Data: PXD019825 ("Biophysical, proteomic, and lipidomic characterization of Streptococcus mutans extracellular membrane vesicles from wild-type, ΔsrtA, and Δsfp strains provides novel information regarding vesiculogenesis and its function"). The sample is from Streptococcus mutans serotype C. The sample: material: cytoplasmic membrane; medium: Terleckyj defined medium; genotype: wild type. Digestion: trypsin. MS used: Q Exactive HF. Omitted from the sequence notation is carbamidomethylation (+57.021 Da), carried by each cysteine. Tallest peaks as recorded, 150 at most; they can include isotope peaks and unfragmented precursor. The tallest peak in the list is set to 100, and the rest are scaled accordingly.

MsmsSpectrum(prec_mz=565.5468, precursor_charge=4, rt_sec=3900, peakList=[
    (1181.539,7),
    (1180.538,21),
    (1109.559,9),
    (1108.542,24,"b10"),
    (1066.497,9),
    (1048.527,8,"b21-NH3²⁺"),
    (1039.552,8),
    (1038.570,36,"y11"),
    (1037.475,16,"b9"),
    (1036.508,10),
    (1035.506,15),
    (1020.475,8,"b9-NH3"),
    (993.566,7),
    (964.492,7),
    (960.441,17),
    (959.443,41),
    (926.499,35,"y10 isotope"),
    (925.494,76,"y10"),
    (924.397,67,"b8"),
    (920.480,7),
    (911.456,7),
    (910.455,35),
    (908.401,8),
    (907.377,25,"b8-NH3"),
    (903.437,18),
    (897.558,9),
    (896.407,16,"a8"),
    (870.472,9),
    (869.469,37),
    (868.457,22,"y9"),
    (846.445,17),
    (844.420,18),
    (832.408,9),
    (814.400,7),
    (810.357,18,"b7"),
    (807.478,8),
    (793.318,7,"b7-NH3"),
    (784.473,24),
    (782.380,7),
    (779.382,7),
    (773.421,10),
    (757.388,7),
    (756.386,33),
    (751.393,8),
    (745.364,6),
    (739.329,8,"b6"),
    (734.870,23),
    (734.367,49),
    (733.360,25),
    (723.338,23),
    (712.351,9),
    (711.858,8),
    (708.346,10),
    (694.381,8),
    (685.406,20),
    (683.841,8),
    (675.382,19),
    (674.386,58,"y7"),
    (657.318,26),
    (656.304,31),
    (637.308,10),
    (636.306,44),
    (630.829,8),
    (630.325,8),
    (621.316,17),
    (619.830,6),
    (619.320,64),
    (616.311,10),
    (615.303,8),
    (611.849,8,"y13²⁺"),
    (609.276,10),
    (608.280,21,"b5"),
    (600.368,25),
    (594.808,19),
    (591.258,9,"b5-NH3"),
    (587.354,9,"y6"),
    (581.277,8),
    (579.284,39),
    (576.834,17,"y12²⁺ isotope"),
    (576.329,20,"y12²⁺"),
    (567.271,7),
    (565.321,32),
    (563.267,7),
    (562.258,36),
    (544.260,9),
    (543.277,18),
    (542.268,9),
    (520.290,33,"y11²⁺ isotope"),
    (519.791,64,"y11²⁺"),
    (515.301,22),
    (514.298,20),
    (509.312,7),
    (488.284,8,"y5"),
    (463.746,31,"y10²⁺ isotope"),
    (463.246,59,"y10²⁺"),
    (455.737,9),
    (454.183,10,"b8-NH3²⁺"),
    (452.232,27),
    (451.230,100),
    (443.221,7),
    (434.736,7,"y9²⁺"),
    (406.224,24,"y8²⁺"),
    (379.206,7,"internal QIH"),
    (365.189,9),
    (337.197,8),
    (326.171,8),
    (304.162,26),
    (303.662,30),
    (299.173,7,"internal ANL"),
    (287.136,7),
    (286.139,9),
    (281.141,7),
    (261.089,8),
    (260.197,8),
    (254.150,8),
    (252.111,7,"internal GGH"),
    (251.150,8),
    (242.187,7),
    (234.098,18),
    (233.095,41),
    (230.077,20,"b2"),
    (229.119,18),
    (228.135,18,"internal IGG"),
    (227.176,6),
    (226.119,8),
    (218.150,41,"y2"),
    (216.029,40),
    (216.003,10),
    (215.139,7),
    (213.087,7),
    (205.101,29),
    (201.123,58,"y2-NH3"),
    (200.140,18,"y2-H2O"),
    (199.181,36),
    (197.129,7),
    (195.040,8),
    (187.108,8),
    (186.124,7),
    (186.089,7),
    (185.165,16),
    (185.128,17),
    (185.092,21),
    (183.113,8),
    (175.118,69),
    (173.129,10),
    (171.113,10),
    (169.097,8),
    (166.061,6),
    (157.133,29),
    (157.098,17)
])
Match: DNQIHMANLAIIGGHSVNGVAK
Probability correct: 0.99
Formula: C96H159N31O30S
Monoisotopic mass: 2258.1590 Da
Error: -0.4 ppm
Share of listed intensity explained: 33%
Bonds covered: 15 of 21